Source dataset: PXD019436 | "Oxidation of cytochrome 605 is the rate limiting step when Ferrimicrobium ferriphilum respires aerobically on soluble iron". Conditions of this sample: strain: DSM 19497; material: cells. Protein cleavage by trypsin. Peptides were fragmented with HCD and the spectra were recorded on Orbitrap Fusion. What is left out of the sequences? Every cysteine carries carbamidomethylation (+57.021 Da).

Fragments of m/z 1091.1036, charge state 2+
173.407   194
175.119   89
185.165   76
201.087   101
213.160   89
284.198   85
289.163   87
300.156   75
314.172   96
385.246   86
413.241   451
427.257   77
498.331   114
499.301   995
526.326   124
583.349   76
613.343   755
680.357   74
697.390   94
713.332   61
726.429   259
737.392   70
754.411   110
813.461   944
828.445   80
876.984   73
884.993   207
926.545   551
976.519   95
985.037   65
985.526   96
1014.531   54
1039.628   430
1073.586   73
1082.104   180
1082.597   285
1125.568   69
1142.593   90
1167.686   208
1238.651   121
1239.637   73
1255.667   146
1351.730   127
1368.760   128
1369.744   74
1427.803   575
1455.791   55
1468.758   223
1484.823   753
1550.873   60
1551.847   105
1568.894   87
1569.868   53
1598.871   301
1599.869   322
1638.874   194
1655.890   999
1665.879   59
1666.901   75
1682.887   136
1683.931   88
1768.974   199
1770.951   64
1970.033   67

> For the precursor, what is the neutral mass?
2180.193 Da; that is (m/z − 1.00728) times 2.

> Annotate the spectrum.
m/z 175.12: y1
m/z 185.17: a2
m/z 201.09: int. AE
m/z 213.16: b2
m/z 284.20: b3
m/z 289.16: y2
m/z 300.16: int. VAE
m/z 314.17: int. AEI
m/z 385.25: a4
m/z 413.24: b4
m/z 498.33: a5
m/z 499.30: y4
m/z 526.33: b5
m/z 583.35: b6
m/z 613.34: y5
m/z 680.36: b7-NH3
m/z 697.39: b7
m/z 726.43: y6
m/z 737.39: b8-NH3
m/z 754.41: b8
m/z 813.46: y7
m/z 828.45: y15++
m/z 884.99: y16++
m/z 926.55: y8
m/z 976.52: y18-NH3++
m/z 985.04: y18++
m/z 1014.53: b10
m/z 1039.63: y9
m/z 1082.10: prec-H2O++
m/z 1082.60: prec-NH3++
m/z 1125.57: b11-NH3
m/z 1142.59: b11
m/z 1167.69: y10
m/z 1238.65: b12-NH3
m/z 1255.67: b12
m/z 1351.73: b13-NH3
m/z 1368.76: b13
m/z 1427.80: y12
m/z 1455.79: b14
m/z 1484.82: y13
m/z 1550.87: b15-H2O
m/z 1551.85: b15-NH3
m/z 1598.87: y14
m/z 1599.87: y14 isotope
m/z 1638.87: y15-NH3
m/z 1655.89: y15
m/z 1665.88: b16-NH3
m/z 1768.97: y16

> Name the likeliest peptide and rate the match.
LVAEIGNGPYQLLSLNPLNR
Estimated probability: 99%

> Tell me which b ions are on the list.
b2, b3, b4, b5, b6, b7, b8, b10, b11, b12, b13 and b14.